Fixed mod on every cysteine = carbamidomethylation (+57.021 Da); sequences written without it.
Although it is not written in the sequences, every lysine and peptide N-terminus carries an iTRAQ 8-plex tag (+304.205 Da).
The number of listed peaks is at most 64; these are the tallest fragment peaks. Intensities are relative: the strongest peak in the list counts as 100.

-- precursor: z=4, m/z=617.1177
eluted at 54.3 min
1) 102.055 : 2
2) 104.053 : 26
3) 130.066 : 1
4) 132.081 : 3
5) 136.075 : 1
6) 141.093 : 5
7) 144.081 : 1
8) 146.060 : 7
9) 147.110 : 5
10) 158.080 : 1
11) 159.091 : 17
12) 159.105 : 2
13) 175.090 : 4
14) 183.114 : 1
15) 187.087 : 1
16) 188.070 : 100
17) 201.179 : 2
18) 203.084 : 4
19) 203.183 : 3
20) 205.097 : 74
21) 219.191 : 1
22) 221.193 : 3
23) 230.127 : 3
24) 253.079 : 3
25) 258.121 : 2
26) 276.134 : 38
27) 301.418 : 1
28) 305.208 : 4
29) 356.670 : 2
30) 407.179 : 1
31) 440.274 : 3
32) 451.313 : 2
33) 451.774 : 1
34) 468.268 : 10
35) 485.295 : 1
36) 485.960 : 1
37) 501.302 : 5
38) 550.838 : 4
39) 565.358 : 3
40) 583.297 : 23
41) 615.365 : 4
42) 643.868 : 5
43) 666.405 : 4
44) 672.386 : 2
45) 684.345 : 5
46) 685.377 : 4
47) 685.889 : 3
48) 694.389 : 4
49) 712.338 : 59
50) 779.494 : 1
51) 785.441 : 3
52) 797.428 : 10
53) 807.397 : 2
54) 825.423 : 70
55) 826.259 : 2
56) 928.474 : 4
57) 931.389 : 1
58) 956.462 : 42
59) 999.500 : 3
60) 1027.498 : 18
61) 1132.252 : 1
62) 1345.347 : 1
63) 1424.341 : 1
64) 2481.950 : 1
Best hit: RIEQAVVEGTISVLTNK, 0.90
PTMs: only the fixed ones; Share of listed intensity explained: 7%; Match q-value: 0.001
Identified fragments:
| m/z | ion |
|---|---|
| 451.313 | y1 |
| 565.358 | y2 |
| 666.405 | y3 |
| 779.494 | y4 |
| 451.774 | b5 2+ |
| 501.302 | b6 2+ |
| 550.838 | b7 2+ |
| 615.365 | b8 2+ |
| 643.868 | b9 2+ |
| 694.389 | b10 2+ |
| 685.377 | b10-H2O 2+ |
| 685.889 | b10-NH3 2+ |
| 785.441 | b12-H2O 2+ |
| 102.055 | E immonium |

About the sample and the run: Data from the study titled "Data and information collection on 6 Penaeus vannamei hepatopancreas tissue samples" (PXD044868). organism=Penaeus vannamei. Experimental condition: material: hepatopancreas; treatment: white spot syndrome virus infection; time: 12 h post infection. Protein digestion was performed with trypsin. Instrument for these spectra: Q Exactive HF.